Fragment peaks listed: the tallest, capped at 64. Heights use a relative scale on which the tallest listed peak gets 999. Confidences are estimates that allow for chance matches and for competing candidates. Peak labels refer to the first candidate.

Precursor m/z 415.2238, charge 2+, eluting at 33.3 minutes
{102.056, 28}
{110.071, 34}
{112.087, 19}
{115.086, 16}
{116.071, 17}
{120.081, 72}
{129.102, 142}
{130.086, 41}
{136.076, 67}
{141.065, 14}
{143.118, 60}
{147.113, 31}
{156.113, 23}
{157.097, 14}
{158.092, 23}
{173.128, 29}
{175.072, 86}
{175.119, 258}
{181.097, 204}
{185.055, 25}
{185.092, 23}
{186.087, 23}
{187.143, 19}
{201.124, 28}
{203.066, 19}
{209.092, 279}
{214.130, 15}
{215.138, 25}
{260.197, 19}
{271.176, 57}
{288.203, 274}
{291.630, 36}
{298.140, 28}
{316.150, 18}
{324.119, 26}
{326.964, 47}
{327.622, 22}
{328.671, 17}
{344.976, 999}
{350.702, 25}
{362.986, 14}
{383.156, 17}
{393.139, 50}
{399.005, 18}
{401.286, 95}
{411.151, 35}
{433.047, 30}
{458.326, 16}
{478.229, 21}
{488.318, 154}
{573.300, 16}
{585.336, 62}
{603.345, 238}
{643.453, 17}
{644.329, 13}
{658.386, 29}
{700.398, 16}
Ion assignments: 102.056: a1 | 112.087: imm(R-NH3) | 158.092: y1-NH3 | 175.119: y1 | 209.092: b2-H2O | 271.176: y2-NH3 | 288.203: y2 | 298.140: int DSI-H2O | 316.150: int DSI | 324.119: b3-H2O | 350.702: y6++ | 401.286: y3 | 411.151: b4-H2O | 488.318: y4 | 585.336: y5-H2O | 603.345: y5 | 700.398: y6
First choice: EPDSILR [0.99]
Mods: none; Chemical formula: C35H60N10O13; Theoretical neutral mass: 828.4341 Da; Cleavages seen: 6 of 6; Observed mass: 828.433 Da; Residues the ladder does not order: none

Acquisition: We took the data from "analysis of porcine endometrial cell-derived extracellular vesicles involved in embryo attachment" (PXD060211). The sample is from Sus scrofa domesticus. Experimental condition: strain: primary endometrial cells; material: extracellular vesicles from cell culture medium; medium: DMEM without fetal bovine serum. enzyme=trypsin. Spectra from Q Exactive.